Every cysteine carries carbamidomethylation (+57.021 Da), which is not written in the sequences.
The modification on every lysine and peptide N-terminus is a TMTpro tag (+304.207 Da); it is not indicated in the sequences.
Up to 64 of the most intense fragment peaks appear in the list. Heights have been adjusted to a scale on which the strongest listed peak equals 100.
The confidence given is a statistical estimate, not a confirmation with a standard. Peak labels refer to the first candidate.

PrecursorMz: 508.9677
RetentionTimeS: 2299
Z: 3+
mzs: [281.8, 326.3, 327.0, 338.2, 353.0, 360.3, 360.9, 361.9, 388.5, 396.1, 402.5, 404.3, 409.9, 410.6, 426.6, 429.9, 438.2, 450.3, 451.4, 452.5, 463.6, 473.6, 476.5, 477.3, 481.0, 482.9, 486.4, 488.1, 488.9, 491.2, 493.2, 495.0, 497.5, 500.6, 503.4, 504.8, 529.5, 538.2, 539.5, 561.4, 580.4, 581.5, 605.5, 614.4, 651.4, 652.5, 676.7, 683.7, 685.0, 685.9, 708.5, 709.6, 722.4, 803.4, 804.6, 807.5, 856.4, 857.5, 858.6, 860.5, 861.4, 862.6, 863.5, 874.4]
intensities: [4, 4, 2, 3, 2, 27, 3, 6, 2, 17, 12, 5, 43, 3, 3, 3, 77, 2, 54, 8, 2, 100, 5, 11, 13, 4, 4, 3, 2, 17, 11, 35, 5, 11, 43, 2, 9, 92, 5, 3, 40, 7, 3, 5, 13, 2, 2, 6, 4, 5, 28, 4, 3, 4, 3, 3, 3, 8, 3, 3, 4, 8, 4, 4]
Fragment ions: 451.4 y1; 580.4 y2; 651.4 y3; 561.4 b2; 803.4 b4; 402.5 b4^2; 874.4 b5; 438.2 b5^2; 473.6 b6^2; 538.2 b7^2; 503.4 precursor-H2O^3; 452.5 y1 isotope; 581.5 y2 isotope; 652.5 y3 isotope
Top candidate: QQLEAAEK
Estimated probability: 0.98
Alternative assignments: none close
Mass error: +0.5 ppm
Share of listed intensity explained: 55%
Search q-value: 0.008
Protein: CAP-Gly domain-containing linker protein 1 (CLIP1, P30622)
Residues: 795-802
Observed mass: 1523.881 Da
Stretches of unproven order: Q1-Q2, L3-E4

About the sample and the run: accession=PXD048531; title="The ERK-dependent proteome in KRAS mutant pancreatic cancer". Organism(s): Homo sapiens. The sample was digested using trypsin. The instrument was Orbitrap Fusion Lumos, and the fragmentation method was CID. Low-resolution MS/MS; allow 0.5 m/z on fragment masses.